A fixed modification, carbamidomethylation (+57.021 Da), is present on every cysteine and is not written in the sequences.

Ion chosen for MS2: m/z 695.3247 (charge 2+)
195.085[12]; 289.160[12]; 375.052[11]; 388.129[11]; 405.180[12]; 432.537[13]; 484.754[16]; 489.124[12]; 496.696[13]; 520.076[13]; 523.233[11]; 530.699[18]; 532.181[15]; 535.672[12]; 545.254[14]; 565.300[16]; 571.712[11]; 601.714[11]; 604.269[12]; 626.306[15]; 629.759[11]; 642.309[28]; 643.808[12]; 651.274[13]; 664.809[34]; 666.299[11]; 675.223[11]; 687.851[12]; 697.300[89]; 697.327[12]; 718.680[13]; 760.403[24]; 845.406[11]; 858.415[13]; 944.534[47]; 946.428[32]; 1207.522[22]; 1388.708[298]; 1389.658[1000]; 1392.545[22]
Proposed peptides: not identified

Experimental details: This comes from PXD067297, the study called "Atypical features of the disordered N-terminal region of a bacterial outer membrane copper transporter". The specimen is from Caulobacter vibrioides NA1000. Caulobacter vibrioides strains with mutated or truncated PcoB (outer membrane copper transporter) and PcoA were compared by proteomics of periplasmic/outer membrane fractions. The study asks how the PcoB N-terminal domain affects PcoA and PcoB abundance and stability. Recorded for this sample: strain: NA1000; medium: PYE. Proteins were cut into peptides with trypsin. Recorded on timsTOF Pro.